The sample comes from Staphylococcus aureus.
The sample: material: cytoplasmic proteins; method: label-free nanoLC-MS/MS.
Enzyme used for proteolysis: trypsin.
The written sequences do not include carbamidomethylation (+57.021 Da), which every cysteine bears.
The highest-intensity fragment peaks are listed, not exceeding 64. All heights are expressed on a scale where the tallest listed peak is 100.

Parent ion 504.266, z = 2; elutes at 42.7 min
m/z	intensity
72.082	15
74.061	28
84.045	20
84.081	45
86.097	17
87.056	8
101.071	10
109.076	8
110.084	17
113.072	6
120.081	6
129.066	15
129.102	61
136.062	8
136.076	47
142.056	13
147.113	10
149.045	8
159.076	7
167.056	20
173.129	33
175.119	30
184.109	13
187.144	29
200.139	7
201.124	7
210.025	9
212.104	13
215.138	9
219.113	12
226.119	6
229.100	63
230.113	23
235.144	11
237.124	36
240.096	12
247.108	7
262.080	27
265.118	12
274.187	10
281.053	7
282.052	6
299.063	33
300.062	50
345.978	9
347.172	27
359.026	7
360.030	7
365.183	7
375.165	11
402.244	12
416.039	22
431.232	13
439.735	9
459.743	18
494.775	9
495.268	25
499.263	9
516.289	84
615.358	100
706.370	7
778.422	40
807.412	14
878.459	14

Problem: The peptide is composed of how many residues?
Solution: Residue count: 9.

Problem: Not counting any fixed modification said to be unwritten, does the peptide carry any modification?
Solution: No, there is none to report.

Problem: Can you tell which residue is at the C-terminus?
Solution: Arginine, i.e. R.

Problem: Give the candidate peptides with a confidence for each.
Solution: AGTYVNQVR
Est. probability: 0.99
Competing matches: nothing close

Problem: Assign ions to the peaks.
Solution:
- y5+, 615.358
- y4+, 516.289
- immonium Y, 136.076
- y6+, 778.422
- y1+, 175.119
- immonium T, 74.061
- precursor-H2O++, 495.268
- b3+, 230.113
- immonium Q-NH3, 84.045
- y8-H2O++, 459.743
- b2+, 129.066
- immonium V, 72.082
- b3-H2O+, 212.104
- y7-H2O++, 431.232
- y3+, 402.244
- b4-H2O+, 375.165
- a2+, 101.071
- y2+, 274.187
- y4-NH3+, 499.263
- immonium N, 87.056

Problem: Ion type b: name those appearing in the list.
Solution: b2 and b3.

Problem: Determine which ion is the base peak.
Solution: You are looking at y5+ at m/z 615.358, which corresponds to the last 5 residues (VNQVR), charge 1+.

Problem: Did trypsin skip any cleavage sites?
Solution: Zero.